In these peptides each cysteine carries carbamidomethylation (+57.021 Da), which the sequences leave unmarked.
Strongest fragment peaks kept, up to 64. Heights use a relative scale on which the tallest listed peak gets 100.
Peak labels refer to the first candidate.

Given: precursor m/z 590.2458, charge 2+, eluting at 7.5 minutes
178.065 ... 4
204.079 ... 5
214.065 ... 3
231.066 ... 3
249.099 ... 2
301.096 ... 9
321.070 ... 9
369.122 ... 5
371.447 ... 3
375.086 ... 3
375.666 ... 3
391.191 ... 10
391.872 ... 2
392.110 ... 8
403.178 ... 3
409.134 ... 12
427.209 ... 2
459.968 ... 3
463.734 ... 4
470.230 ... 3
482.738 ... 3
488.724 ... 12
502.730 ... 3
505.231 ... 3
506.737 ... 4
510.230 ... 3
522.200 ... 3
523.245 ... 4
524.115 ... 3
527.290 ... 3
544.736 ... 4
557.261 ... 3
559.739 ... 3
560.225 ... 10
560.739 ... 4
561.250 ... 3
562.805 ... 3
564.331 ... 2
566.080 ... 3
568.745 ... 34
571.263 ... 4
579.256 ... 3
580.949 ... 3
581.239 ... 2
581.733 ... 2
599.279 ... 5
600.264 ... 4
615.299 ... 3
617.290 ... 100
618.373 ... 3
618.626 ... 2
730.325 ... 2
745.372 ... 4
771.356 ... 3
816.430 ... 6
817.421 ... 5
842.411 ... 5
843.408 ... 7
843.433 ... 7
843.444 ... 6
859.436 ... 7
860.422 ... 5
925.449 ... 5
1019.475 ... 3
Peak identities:
- b2, 321.070
- y3, 391.191
- b3, 392.110
- CAK[+43.0058] internal, 403.178
- y8++, 510.230
- parent-H2O++, 581.239
- parent-NH3++, 581.733
- y5-H2O, 599.279
- y5-NH3, 600.264
- y5, 617.290
- y6-NH3, 771.356
- y7-NH3, 842.411
- y7, 859.436
- y8, 1019.475
ID: CCAK[+43.0058]PESER (90%)
Mods: carbamylation on K4
Formula: C44H74N16O18S2
Precursor mass error: -3.2 ppm
Backbone bonds with an ion: 5 of 8
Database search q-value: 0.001
Measured neutral mass: 1178.477 Da

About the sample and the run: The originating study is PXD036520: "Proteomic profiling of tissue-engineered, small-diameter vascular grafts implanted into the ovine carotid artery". Source species: Ovis aries. Proteolytic enzyme: trypsin. Instrument: timsTOF Pro.